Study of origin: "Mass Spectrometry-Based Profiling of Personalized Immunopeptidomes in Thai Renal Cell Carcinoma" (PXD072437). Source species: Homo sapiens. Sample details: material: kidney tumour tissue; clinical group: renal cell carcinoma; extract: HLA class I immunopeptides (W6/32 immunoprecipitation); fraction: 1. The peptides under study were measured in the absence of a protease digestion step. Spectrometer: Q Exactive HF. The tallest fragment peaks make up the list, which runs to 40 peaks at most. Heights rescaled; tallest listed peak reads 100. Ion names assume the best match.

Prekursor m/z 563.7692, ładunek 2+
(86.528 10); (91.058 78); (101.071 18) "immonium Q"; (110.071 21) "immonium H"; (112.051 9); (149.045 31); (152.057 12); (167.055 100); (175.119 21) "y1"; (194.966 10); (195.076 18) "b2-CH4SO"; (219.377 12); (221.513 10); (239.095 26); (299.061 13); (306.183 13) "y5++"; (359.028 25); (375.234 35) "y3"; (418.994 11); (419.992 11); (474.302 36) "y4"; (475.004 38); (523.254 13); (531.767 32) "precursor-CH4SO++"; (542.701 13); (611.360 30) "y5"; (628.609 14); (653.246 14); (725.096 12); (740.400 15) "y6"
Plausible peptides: {"[Gln->pyro-Glu]-QM[Oxidation]QEHVSLR": "almost certain, 99%"}
Modifications: cyclisation to pyroglutamate on the N-terminus and oxidation on M2
Formula: C46H75N15O16S
Calculated monoisotopic mass: 1125.5237 Da
Error: +0.1 ppm
Matched intensity: 34%
Protein match: Collagen alpha-1(VI) chain (COL6A1, P12109)
Location: 669-677
Species: Homo sapiens
Stretches of unproven order: Q1-Q3, S7-L8